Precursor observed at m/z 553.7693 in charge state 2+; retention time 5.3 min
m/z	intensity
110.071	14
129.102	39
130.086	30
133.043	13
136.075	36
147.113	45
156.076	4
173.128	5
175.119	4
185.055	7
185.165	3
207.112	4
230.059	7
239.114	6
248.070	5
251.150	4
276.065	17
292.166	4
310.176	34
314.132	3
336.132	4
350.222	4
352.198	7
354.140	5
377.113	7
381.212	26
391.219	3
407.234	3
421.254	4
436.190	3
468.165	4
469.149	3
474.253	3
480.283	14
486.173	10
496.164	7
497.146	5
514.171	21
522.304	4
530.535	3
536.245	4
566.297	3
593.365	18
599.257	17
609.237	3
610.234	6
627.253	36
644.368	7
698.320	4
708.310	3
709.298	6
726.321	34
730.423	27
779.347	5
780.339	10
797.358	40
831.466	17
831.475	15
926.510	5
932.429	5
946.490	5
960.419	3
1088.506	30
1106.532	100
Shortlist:
  C[Carbamidomethyl]DTHLVAYK, firm, 99%
Molecular formula: C48H75N13O15S
Calculated mass: 1105.5226 Da
Observed mass: 1105.524 Da
Order taken from the database: none
Peak labels:
ion	m/z
imm H	110.071
y1-H2O	129.102
y1-NH3	130.086
a1	133.043
imm Y	136.075
y1	147.113
int(TH)	239.114
a2	248.070
int(HL)	251.150
b2	276.065
y2-H2O	292.166
y2	310.176
b5++	314.132
int(DTH-H2O)	336.132
int(THL)	352.198
int(DTH)	354.140
b3	377.113
y3	381.212
y7-H2O++	407.234
int(HLVA)	421.254
y4	480.283
a4	486.173
b4-H2O	496.164
b4	514.171
y5	593.365
a5	599.257
b5-H2O	609.237
b5	627.253
b6-H2O	708.310
b6	726.321
y6	730.423
b7-H2O	779.347
b7	797.358
y7	831.475
a8	932.429
y8	946.490
b8	960.419
parent	1106.532

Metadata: The digest was prepared with trypsin. The spectra were recorded on Orbitrap Fusion Lumos.